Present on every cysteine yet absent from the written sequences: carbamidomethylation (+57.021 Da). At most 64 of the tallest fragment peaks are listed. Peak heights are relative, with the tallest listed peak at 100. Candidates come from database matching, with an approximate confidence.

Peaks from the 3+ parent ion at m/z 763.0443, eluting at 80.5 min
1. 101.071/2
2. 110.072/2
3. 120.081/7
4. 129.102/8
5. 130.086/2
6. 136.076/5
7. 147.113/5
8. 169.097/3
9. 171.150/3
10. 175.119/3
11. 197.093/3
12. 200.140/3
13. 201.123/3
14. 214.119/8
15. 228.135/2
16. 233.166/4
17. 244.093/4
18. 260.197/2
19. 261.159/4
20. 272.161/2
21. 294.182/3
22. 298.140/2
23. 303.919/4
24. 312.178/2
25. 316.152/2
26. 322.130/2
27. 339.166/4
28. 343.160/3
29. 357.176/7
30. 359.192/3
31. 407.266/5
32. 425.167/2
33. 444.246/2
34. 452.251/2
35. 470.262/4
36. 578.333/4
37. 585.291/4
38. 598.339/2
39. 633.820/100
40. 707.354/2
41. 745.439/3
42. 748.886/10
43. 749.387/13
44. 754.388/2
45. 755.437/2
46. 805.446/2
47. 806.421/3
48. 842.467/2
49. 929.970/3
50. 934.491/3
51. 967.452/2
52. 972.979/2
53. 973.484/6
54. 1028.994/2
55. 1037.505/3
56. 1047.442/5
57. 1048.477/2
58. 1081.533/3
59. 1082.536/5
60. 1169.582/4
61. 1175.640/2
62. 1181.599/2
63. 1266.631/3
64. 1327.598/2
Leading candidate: VNESTQNW[Oxidation]HQLENIGNFIK
Probability correct: 0.65
Also possible: other (prob. 0.35)
Annotation:
mz,ion
101.07,imm Q
110.07,imm H
120.08,imm F
129.10,y1-H2O+
130.09,y1-NH3+
147.11,y1+
197.09,b2-NH3+
214.12,b2+
260.20,y2+
261.16,y4++
339.17,LEN-H2O internal
343.16,b3+
357.18,LEN internal
407.27,y3+
470.26,LENI internal
578.33,y5+
748.89,y12-H2O++
749.39,y12-NH3++
805.45,y7+
934.49,y8+
972.98,y16++
973.48,y16++ M+1
1028.99,y17-NH3++
1037.51,y17++
1175.64,y10+

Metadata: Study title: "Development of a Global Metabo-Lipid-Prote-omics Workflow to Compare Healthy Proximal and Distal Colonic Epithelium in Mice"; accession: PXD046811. Organism of origin: Mus musculus. Sample details: genotype: wild type; health: healthy. The sample was digested using trypsin. Spectra from Q Exactive HF-X, fragmentation method HCD.